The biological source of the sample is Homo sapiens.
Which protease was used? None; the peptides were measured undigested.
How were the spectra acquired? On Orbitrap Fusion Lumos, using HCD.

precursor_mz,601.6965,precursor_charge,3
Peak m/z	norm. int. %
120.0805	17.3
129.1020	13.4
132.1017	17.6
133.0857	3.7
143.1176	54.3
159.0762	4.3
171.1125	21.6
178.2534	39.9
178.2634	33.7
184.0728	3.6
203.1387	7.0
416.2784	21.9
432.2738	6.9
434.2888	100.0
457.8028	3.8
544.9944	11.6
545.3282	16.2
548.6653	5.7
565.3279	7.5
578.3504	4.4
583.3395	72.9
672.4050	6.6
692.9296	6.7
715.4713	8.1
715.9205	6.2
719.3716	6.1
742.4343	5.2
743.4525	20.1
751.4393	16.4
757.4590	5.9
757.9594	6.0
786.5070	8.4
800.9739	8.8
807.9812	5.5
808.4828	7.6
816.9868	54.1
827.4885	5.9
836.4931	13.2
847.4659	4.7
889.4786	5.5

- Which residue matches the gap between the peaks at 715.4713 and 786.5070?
  Peak-to-peak difference 71.0357; matches alanine (A), residue mass 71.0371.

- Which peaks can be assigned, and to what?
  120.08 F immonium, 132.10 y1, 143.12 a2, 159.08 int(AS), 171.11 b2, 203.14 y2, 457.80 y9 2+, 544.99 y15 3+, 545.33 y15 3+ 13C, 692.93 y13 2+, 715.47 y7, 743.45 y14 2+, 757.46 b14 2+, 757.96 b14 2+ 13C, 786.51 y8, 800.97 b15 2+, 807.98 y15-H2O 2+, 808.48 y15-H2O 2+ 13C, 816.99 y15 2+, 827.49 b16-H2O 2+, 836.49 b16 2+, 889.48 b8

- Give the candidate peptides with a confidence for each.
  AVFTKNLDKALKLASAL
ID confidence: near certain